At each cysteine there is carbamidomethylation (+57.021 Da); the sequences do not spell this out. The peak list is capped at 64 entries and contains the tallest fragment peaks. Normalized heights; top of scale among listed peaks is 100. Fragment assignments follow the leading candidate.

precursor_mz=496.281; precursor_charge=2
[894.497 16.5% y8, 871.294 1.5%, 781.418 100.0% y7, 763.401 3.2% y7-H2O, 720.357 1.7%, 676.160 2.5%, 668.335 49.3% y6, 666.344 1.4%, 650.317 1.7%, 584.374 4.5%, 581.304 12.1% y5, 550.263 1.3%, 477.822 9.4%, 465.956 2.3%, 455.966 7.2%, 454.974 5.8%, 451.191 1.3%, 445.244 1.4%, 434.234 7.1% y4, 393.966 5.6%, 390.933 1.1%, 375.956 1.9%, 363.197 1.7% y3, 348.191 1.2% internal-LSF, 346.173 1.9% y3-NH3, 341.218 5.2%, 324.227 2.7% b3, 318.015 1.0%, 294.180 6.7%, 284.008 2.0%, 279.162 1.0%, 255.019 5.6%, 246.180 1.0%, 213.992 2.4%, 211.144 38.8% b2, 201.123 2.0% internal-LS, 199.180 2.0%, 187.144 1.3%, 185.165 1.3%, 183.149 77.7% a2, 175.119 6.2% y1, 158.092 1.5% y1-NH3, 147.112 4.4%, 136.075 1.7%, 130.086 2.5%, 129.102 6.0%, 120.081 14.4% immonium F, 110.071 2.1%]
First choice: PILSFASTR 99%
PTMs: none
Calculated mass: 990.5498 Da
Backbone bonds with an ion: 7 of 8
Taxon: Homo sapiens
Measured neutral mass: 990.547 Da

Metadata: Species: Homo sapiens. Method used for fragmentation: HCD.